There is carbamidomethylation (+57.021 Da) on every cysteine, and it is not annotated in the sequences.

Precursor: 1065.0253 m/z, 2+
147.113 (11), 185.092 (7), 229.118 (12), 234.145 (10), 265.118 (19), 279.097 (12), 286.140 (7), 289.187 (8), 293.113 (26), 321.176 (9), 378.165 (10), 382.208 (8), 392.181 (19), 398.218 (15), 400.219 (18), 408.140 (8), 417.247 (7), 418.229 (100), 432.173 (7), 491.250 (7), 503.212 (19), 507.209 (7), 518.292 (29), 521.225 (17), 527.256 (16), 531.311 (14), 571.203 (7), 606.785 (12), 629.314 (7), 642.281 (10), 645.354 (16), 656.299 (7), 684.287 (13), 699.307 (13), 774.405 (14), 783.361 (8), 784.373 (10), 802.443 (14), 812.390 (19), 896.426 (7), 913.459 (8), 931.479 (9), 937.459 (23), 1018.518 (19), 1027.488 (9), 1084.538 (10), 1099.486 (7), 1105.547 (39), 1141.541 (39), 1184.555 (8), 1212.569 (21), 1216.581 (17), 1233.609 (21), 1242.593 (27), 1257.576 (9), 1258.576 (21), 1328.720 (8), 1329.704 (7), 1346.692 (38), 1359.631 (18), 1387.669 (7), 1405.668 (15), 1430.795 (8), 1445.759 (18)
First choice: EYIDYVLQSSEGNITQAAK
Estimated confidence: very strong, 99%
Modified residues: none
Elemental formula: C93H145N23O34
Calculated monoisotopic mass: 2128.0324 Da
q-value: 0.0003
Protein: Transcriptional regulator (B9G79_02625, A0A1Z3N4Y0)
Location: 136-154
Observed mass: 2128.036 Da
Order not shown by the fragments: E1-Y2, I3-D4, G12-I14
Peak labels: 147.113 is y1, 289.187 is y3, 417.247 is y4, 518.292 is y5, 802.443 is y8, 931.479 is y9, 1018.518 is y10, 1105.547 is y11, 1233.609 is y12, 1346.692 is y13, 1445.759 is y14, 293.113 is b2, 521.225 is b4, 684.287 is b5, 783.361 is b6, 400.219 is y4-NH3, 1216.581 is y12-NH3, 503.212 is b4-H2O, 265.118 is a2, 378.165 is internal DYV, 392.181 is internal YID, 432.173 is internal QSSE, 491.250 is internal IDYV

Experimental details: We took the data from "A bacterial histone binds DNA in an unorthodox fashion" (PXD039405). Digestion was done with trypsin. The fragmentation method was HCD.